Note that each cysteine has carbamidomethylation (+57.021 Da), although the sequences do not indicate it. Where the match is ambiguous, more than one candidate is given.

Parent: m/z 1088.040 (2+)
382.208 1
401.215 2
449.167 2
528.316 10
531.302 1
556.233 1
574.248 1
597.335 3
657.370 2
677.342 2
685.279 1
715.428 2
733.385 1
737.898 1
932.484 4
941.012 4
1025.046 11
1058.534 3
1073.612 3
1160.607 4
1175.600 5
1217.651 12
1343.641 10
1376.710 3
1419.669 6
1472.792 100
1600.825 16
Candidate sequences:
1. SSAAEGAEPSAGSSSALALWGIR - 90%
Calculated mass: 2174.0604 Da
Matched intensity: 58%
Bond coverage: 6 of 22
Neutral mass: 2174.065 Da
Ions assigned: y15+ = 1472.79; y12+ = 1217.65; y10+ = 1073.61; y6+ = 715.43; y4+ = 531.30; b8-H2O+ = 685.28; b7+ = 574.25; b7-H2O+ = 556.23

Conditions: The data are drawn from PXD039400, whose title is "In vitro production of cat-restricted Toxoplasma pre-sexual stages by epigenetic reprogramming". Species in the dataset: Homo sapiens and Toxoplasma gondii RH. Infected human fibroblasts were lysed in cell lysis buffer. Proteins were stacked on a NuPAGE gel and digested in-gel with trypsin. NanoLC-MS/MS used a 200 cm µPAC column, a 360-min gradient and a Q Exactive HF. Sample details: strain: RH AP2XII-1 mAID / AP2XI-2 mAID; material: infected human foreskin fibroblast cells; genotype: AP2XII-1 and AP2XI-2 conditional double knockdown (auxin-inducible degron); treatment: indole-3-acetic acid (AP2 depletion); time: 48 h; medium: DMEM with 10% fetal bovine serum. Digestion was done with trypsin. Instrument of acquisition: Q Exactive HF.